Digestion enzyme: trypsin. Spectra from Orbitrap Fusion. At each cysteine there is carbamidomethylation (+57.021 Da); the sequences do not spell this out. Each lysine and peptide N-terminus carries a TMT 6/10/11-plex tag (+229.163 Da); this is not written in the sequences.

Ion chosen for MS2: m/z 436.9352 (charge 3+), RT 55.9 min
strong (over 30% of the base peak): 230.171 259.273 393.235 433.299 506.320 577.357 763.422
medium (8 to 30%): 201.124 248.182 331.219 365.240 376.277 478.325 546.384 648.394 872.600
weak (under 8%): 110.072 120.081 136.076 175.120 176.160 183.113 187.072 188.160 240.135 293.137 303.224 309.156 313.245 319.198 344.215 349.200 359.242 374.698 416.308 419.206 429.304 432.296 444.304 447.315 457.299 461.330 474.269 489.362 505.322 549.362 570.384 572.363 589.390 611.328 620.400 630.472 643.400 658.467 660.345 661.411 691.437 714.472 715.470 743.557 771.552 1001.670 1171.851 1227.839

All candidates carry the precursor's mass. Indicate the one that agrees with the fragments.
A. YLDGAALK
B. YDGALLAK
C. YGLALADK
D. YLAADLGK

Result: D, YLAADLGK.

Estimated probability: 99%
Fragment annotation: {"Imm-Y": 136.076, "int. AD": 187.072, "intact tag": 230.171, "a1+": 365.240, "y1+": 376.277, "b1+": 393.235, "y2+": 433.299, "a2+": 478.325, "b2+": 506.320, "y3+": 546.384, "a3+": 549.362, "b3+": 577.357, "a4+": 620.400, "y4-H2O+": 643.400, "b4+": 648.394, "y4+": 661.411, "b5+": 763.422}